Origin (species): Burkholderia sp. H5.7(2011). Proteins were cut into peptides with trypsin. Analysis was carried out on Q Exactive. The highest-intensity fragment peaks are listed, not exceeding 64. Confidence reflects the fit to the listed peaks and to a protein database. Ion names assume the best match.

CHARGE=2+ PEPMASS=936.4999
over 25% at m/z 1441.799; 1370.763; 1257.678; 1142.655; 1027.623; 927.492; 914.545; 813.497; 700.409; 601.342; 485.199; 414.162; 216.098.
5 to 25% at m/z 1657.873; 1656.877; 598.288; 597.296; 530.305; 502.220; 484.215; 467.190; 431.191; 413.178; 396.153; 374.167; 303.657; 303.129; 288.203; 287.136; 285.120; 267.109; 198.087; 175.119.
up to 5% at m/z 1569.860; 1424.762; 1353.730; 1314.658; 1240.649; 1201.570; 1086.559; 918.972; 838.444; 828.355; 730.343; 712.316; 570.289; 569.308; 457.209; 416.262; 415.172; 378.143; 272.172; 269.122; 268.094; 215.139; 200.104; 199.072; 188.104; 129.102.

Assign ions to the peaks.
y11 (1257.678) | y5 (601.342) | b5-NH3 (485.199) | y8 (914.545) | y12 (1370.763) | precursor-H2O++ (927.492) | y6 (700.409) | b4-NH3 (414.162) | b2 (216.098) | y7 (813.497) | y13 (1441.799) | y10 (1142.655) | y9 (1027.623) | y4 (530.305) | b6-NH3 (598.288) | y1 (175.119) | b5-H2O (484.215) | b2-H2O (198.087) | b3 (303.129) | b5 (502.220) | SSQA internal (374.167) | b3-H2O (285.120) | b4-H2O (413.178) | y15 iso1 (1657.873) | SQA internal (287.136) | y15 (1656.877) | y2 (288.203) | b4 (431.191) | b6-H2O (597.296) | y3 (416.262) | y11-NH3 (1240.649) | y12-NH3 (1353.730) | y14 (1569.860) | QA internal (200.104) | y13-NH3 (1424.762) | b2-NH3 (199.072) | b7 (730.343) | LT internal (215.139) | SQA-H2O internal (269.122) | a2 (188.104)

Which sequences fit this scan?
QSSQAIDDLTLVANQLR
ID confidence: confident, 99%

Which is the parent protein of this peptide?
Methyl-accepting chemotaxis (MCP) signaling domain protein (DM43_1438, A0AA88YWK3, Burkholderia cepacia), residues 532 to 548; the same sequence is also encoded elsewhere (other genes: 33).

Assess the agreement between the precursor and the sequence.
A theoretical m/z of 936.4947 puts the error at +5.5 ppm.

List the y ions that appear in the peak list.
y1, y2, y3, y4, y5, y6, y7, y8, y9, y10, y11, y12, y13, y14 and y15.

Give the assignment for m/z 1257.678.
m/z 1257.678 is due to y11, that is, the last 11 residues (DDLTLVANQLR), charge 1+.